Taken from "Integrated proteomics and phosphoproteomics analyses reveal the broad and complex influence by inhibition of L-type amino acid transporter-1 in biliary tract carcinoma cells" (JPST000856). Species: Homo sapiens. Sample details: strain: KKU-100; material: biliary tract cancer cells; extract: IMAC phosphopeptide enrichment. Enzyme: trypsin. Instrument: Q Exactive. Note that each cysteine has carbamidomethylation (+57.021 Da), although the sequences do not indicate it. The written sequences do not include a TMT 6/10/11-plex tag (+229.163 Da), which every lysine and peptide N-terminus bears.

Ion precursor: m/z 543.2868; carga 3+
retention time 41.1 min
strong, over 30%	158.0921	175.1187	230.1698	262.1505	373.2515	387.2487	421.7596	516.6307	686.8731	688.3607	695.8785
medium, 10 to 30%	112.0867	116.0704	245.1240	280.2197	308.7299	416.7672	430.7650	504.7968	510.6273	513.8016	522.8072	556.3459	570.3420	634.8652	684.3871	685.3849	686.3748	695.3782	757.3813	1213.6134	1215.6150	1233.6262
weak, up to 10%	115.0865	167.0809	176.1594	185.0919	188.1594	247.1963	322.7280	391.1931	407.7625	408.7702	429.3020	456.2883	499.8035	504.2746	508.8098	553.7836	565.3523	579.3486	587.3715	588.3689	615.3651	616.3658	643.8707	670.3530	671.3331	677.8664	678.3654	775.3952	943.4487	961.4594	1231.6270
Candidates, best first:
1. KGES(ph)PSLESR - 99%
Theoretical neutral mass: 1626.8384 Da
Precursor mass error: +0.1 ppm
Bonds covered: 7 of 9
Residues whose order the peaks leave open: K1-G2, P5-S6
Peak labels: imm R-NH3 at 112.0867, y1-NH3 at 158.0921, int PS-H2O at 167.0809, y1 at 175.1187, int PS at 185.0919, tag ion at 230.1698, y2-NH3 at 245.1240, y2 at 262.1505, b2 2+ at 322.7280, b3 2+ at 387.2487, y3 at 391.1931, b4-H3PO4 2+ at 421.7596, y4 at 504.2746, prec-H3PO4 3+ at 510.6273, b6-H3PO4 2+ at 513.8016, b6-H2O 2+ at 553.7836, b7-H3PO4 2+ at 570.3420, b8-H3PO4 2+ at 634.8652, y6-H2O at 670.3530, y6-NH3 at 671.3331, y6 at 688.3607, y7-H3PO4 at 757.3813, y9-H3PO4 at 943.4487